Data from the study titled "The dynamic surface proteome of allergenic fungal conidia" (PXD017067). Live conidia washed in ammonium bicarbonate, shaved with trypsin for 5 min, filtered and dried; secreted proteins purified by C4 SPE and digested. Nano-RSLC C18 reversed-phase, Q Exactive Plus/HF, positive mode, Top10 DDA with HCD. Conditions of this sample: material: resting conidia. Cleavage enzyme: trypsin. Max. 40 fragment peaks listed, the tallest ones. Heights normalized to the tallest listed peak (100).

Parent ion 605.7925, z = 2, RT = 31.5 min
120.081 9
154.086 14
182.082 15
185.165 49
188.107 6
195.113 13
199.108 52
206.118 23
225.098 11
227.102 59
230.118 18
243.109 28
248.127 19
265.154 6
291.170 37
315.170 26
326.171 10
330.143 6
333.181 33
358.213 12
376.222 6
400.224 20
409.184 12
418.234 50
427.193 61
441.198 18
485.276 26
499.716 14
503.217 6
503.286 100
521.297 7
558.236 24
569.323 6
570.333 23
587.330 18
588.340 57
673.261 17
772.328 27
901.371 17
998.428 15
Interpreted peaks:
y2: 243.11
y3: 330.14
y4: 427.19
y5: 558.24
y6: 673.26
y7: 772.33
y8: 901.37
y9: 998.43
y9++: 499.72
y2-H2O: 225.10
y4-H2O: 409.18
a2: 185.17
PEV internal: 326.17
PEVD internal: 441.20
Top hit: VIPEVDMPSHS, 99%
Modifications: none
Formula: C52H83N13O18S
Monoisotopic mass: 1209.5700 Da
Precursor mass error: +0.4 ppm
Bonds covered: 8 of 10
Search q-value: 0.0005
Source protein: Beta-hexosaminidase (AFUA_8G05020, Q4WCB5)
Protein positions: 266-276
Observed mass: 1209.570 Da
Cleavage: one end was not made by the enzyme